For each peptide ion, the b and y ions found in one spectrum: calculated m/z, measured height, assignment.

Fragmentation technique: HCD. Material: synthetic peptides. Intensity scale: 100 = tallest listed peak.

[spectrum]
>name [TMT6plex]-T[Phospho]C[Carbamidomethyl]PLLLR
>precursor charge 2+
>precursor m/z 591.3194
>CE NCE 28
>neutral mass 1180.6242
# Product m/z|Relative|annotation
175.12|100|y1
288.20|16|y2
401.29|18|y3
411.18|79|b1
571.21|27|b2
611.42|69|y5
771.45|94|y6
781.35|22|b4
894.44|37|b5
1007.52|32|b6

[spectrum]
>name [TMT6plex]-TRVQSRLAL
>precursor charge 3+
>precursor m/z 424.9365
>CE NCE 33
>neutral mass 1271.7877
# Product m/z|Relative|annotation
132.10|65|y1
203.14|31|y2
244.16|33|b2^2+
293.70|6|b3^2+
331.22|12|b1
357.73|20|b4^2+
401.24|16|b5^2+
471.80|24|y8^2+
472.32|8|y4
479.29|10|b6^2+
535.84|2|b7^2+
559.36|100|y5
571.35|4|b8^2+
586.39|6|b3
687.41|25|y6
786.48|12|y7

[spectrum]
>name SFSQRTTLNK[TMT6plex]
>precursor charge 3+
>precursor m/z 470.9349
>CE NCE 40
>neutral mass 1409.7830
# Product m/z|Relative|annotation
235.11|18|b2
376.28|52|y1
481.30|9|y6^2+
490.32|75|y2
545.33|11|y7^2+
588.85|100|y8^2+
603.40|23|y3
662.38|4|y9^2+
704.45|15|y4
805.50|21|y5
808.39|3|b7

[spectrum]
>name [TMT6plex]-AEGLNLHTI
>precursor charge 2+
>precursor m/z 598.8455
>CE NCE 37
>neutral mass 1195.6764
# Product m/z|Relative|annotation
132.10|2|y1
233.15|5|y2
242.15|2|y4^2+
301.21|5|b1
370.21|8|y3
430.25|8|b2
482.77|12|b7^2+
487.27|12|b3
533.30|19|b8^2+
600.36|21|b4
714.40|100|b5
827.48|70|b6

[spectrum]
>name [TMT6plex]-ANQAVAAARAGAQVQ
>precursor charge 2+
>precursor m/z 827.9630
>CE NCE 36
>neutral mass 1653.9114
# Product m/z|Relative|annotation
147.08|40|y1
246.14|28|y2
301.21|100|b1
374.20|6|y3
415.25|73|b2
445.24|2|y4
541.82|28|b9^2+
543.31|84|b3
573.30|4|y6
577.34|2|b10^2+
605.85|6|b11^2+
614.35|92|b4
641.36|15|b12^2+
705.39|92|b13^2+
713.41|78|b5
729.40|10|y7
754.93|39|b14^2+
784.45|56|b6
800.44|16|y8
855.49|37|b7
871.47|23|y9
926.53|21|b8
942.51|52|y10
1041.58|39|y11
1082.63|2|b9
1112.62|47|y12
1240.68|20|y13
1281.72|3|b12
1354.72|41|y14
1409.78|4|b13

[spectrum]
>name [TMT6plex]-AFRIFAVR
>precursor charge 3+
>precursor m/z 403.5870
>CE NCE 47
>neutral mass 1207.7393
# Product m/z|Relative|annotation
175.12|100|y1
274.19|11|y2
301.21|82|b1
302.69|44|b3^2+
303.19|13|y5^2+
345.22|31|y3
359.23|6|b4^2+
381.24|1|y6^2+
432.77|6|b5^2+
448.28|26|b2
492.29|31|y4
604.38|2|b3
605.38|14|y5

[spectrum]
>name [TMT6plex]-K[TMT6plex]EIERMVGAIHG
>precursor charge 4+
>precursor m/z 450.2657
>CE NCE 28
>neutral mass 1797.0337
# Product m/z|Relative|annotation
213.10|13|y2
294.22|1|b1^2+
358.74|3|b2^2+
372.24|4|b5^3+
415.28|2|b3^2+
454.24|3|y5
467.95|2|b8^3+
479.80|3|b4^2+
491.63|32|b9^3+
529.32|100|b10^3+
701.42|2|b8^2+
736.94|19|b9^2+

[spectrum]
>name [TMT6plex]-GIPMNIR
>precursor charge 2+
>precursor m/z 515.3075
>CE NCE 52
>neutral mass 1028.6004
# Product m/z|Relative|annotation
175.12|48|y1
287.19|64|b1
288.20|12|y2
400.28|100|b2
402.25|4|y3
497.33|5|b3
533.29|2|y4
628.37|8|b4
630.34|10|y5
742.41|3|b5
743.42|2|y6

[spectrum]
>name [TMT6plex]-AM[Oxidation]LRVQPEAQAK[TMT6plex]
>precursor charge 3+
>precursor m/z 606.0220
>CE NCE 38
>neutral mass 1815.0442
# Product m/z|Relative|annotation
301.21|18|b1
359.22|6|b4^2+
376.28|41|y1
436.76|29|y6^2+
447.31|47|y2
448.24|12|b2
472.78|6|b6^2+
561.33|100|b3
575.37|41|y3
585.83|12|b8^2+
628.37|12|y9^2+
646.41|59|y4
684.91|24|y10^2+
775.45|12|y5
872.50|65|y6
1000.56|6|y7